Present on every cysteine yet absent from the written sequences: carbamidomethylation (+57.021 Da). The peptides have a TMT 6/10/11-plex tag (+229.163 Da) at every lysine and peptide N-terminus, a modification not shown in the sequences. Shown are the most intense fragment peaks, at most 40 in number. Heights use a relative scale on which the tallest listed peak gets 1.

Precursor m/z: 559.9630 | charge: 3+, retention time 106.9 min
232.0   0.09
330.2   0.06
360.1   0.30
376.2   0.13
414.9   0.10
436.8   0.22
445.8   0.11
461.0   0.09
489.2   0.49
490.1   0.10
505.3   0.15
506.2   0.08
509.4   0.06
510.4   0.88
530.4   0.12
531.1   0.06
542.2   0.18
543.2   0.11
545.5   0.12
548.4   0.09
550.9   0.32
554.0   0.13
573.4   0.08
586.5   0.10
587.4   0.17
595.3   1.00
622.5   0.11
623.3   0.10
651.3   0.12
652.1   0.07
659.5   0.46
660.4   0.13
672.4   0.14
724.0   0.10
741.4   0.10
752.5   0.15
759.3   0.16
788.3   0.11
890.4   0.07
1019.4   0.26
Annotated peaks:
- 232.0: y(2)
- 360.1: y(3)
- 489.2: y(4)
- 330.2: y(6)(2+)
- 788.3: y(7)
- 672.4: b(4)
- 759.3: b(5)
- 890.4: b(6)
- 445.8: b(6)(2+)
- 1019.4: b(7)
- 510.4: b(7)(2+)
- 595.3: b(9)(2+)
- 724.0: b(11)(2+)
- 752.5: b(12)(2+)
- 542.2: y(5)-H2O
- 741.4: b(5)-H2O
- 436.8: b(6)-H2O(2+)
- 550.9: b(8)-H2O(2+)
- 554.0: parent-H2O(3+)
- 490.1: y(4) isotope
Ranking: {"ISEISMEVAEQGR": "99%"}
Mods: only the fixed ones | Molecular formula: C67[13C]4H121N18[15N]O25S | Precursor mass error: +3.9 ppm | From protein: Laminin subunit alpha-2 (LAMA2, P24043) | Location: 1354-1366 | Precursor neutral mass: 1676.867 Da

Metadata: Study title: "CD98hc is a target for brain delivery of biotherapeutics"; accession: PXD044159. The origin of the sample is Homo sapiens. The protease here was trypsin. Instrument: Orbitrap Fusion; fragmentation: CID. Fragment tolerance: 0.5 m/z.